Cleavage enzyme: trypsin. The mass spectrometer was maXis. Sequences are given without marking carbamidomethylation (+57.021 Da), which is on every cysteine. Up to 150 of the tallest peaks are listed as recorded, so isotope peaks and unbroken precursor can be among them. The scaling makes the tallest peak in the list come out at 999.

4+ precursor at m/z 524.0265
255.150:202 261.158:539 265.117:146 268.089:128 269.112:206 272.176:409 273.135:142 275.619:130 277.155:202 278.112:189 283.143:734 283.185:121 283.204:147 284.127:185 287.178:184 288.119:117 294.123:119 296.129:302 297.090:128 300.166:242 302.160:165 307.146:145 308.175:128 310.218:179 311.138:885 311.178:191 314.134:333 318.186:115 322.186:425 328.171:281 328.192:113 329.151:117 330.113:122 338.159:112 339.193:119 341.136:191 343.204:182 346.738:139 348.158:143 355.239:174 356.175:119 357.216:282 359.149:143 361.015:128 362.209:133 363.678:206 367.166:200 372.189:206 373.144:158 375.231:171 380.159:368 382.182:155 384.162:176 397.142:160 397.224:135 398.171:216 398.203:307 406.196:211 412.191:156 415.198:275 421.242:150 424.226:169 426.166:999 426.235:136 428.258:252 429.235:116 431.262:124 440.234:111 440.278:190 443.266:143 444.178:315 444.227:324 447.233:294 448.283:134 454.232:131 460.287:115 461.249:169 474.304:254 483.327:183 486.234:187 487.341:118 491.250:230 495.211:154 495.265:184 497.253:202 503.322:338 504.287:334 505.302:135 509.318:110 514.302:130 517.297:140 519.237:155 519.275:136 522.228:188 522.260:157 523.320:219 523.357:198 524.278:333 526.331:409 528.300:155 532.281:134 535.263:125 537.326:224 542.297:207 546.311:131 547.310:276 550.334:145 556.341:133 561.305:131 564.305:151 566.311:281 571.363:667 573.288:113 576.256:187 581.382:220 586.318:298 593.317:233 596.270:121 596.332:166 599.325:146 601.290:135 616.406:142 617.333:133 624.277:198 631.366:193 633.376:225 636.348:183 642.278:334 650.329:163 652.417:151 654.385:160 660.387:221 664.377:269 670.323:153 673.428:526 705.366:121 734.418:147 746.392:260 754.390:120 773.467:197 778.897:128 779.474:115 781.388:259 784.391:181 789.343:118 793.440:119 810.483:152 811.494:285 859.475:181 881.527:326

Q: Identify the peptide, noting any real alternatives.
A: EGAADPTFLYFAHGLKEVK
P(correct): 99%
Could also be: none

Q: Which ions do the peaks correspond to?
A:
ion	m/z
y3	375.231
y4	503.322
y5	616.406
y6	673.428
y7	810.483
y8	881.527
y10 2+	596.332
y17 3+	636.348
b4	329.151
b5	444.178
b7	642.278
b8	789.343
y3-H2O	357.216
b4-H2O	311.138
b5-H2O	426.166
b7-H2O	624.277

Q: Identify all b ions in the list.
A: b4, b5, b7 and b8.

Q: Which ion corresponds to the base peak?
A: The signal at m/z 426.166 is annotated b5-H2O: the first 5 residues (EGAAD), charge 1+ after loss of water.